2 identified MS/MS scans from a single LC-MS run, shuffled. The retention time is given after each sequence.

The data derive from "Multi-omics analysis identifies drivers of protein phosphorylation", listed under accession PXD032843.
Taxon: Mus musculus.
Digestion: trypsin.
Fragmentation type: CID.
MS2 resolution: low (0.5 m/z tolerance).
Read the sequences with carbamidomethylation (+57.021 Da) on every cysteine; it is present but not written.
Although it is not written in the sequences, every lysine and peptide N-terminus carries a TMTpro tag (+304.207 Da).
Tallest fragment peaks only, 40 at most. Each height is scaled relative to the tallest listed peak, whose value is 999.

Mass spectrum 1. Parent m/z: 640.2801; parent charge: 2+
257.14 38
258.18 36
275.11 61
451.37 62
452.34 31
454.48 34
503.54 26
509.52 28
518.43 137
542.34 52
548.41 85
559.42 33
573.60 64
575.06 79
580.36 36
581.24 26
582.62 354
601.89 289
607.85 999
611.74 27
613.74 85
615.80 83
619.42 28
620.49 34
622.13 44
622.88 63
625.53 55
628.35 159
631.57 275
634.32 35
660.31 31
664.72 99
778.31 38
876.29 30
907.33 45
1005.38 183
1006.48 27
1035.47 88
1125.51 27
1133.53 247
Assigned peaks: 257.14 [y2-H2O]; 275.11 [y2]; 580.36 [b2]; 631.57 [precursor-H2O(2+)]; 778.31 [b4-H3PO4]; 876.29 [b4]; 907.33 [b5-H3PO4]; 1005.38 [b5]; 1006.48 [b5+i]; 1035.47 [b6-H3PO4]; 1133.53 [b6]
Candidates:
1) FQS[+79.9663]EEQQ (0.99)
RT (min): 13.9

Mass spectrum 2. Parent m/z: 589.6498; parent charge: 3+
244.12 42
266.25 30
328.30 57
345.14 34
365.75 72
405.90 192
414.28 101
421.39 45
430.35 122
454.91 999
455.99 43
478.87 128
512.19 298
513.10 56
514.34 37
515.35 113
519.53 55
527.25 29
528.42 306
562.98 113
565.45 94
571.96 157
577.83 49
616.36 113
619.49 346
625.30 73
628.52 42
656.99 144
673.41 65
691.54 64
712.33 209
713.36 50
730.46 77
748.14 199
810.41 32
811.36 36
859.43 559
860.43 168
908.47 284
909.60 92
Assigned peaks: 414.28 [y4-H3PO4]; 430.35 [b6(2+)]; 454.91 [y8(2+)]; 478.87 [b7(2+)]; 512.19 [y4]; 513.10 [y4+i]; 515.35 [b2]; 528.42 [b8(2+)]; 562.98 [b9-H2O(2+)]; 571.96 [b9(2+)]; 577.83 [y12-H3PO4(2+)]; 616.36 [b3]; 619.49 [b10-H2O(2+)]; 625.30 [y5]; 628.52 [b10(2+)]; 656.99 [b11(2+)]; 673.41 [b4]; 691.54 [b12-H3PO4(2+)]; 712.33 [y6]; 730.46 [b5]; 748.14 [b13-H3PO4(2+)]; 810.41 [y8-H3PO4]; 811.36 [y7]; 859.43 [b6]; 860.43 [b6+i]; 908.47 [y8]; 909.60 [y8+i]
Candidates:
1) PLTGGEPVSLGS[+79.9663]LR (0.95)
RT (min): 79.4